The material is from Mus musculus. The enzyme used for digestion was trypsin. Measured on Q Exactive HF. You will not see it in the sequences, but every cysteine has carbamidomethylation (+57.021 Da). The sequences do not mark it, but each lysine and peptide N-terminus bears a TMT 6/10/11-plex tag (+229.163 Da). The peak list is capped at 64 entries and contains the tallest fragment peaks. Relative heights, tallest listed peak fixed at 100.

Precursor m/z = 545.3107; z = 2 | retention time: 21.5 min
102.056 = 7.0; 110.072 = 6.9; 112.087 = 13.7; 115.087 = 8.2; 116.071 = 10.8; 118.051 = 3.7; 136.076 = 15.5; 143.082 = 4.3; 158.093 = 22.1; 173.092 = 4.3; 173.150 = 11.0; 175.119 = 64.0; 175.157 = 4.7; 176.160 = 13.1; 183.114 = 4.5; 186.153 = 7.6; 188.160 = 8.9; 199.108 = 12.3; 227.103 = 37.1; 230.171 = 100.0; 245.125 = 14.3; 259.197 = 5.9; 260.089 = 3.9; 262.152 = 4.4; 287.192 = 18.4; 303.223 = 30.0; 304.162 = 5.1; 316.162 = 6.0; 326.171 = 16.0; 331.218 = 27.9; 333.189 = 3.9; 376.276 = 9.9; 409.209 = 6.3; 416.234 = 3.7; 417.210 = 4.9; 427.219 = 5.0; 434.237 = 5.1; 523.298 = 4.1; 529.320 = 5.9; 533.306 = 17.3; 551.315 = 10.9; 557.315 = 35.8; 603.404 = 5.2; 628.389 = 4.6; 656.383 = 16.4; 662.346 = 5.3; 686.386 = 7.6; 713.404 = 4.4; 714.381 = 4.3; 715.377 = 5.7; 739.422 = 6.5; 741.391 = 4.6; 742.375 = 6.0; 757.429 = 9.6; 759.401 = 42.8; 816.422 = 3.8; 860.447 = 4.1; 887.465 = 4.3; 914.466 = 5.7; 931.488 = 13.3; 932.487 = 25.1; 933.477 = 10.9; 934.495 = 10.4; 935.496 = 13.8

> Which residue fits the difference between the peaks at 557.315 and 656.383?
It works out to 99.068, which fits valine (V) (residue mass 99.068).

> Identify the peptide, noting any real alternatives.
- TPEVTASR (secure)

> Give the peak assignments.
102.056	imm E
112.087	imm R-17
158.093	y1-17
173.092	TA internal
175.119	y1
199.108	PE-28 internal
227.103	PE internal
230.171	cleaved tag
245.125	y2-17
262.152	y2
303.223	a1
316.162	y3-17
326.171	PEV internal
331.218	b1
333.189	y3
417.210	y4-17
427.219	PEVT internal
434.237	y4
529.320	a3
533.306	y5
557.315	b3
628.389	a4
656.383	b4
662.346	y6
739.422	b5-18
741.391	y7-18
742.375	y7-17
757.429	b5
759.401	y7